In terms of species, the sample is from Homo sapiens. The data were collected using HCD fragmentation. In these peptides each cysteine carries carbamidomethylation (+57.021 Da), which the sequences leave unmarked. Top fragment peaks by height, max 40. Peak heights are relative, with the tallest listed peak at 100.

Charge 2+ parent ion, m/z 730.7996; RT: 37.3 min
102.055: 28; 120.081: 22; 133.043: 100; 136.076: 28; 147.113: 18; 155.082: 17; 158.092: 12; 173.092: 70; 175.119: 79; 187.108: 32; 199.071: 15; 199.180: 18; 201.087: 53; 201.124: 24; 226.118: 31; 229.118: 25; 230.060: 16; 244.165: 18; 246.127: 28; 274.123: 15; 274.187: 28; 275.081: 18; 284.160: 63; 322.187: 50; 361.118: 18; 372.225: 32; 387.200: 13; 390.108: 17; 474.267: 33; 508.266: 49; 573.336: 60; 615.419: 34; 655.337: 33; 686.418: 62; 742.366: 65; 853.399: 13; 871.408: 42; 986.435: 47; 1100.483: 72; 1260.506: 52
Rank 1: AECNDESFWFR
Assignment confidence: 0.99
Modified residues: only the fixed ones
Precursor mass error: +1.4 ppm
Explained intensity: 58%
Bonds covered: 9 of 10
Source protein: OCIA domain-containing protein 1 (OCIAD1, Q9NX40)
Position in protein: 36-46
Species: Homo sapiens
Neutral mass: 1459.585 Da
Stretches of unproven order: A1-E2
Annotated peaks: 175.119: y1; 322.187: y2; 508.266: y3; 655.337: y4; 742.366: y5; 871.408: y6; 986.435: y7; 1100.483: y8; 1260.506: y9; 201.087: b2; 361.118: b3; 158.092: y1-NH3; 853.399: y6-H2O; 173.092: a2; 275.081: int(CN); 390.108: int(CND); 102.055: E immonium; 120.081: F immonium; 133.043: C(cam) immonium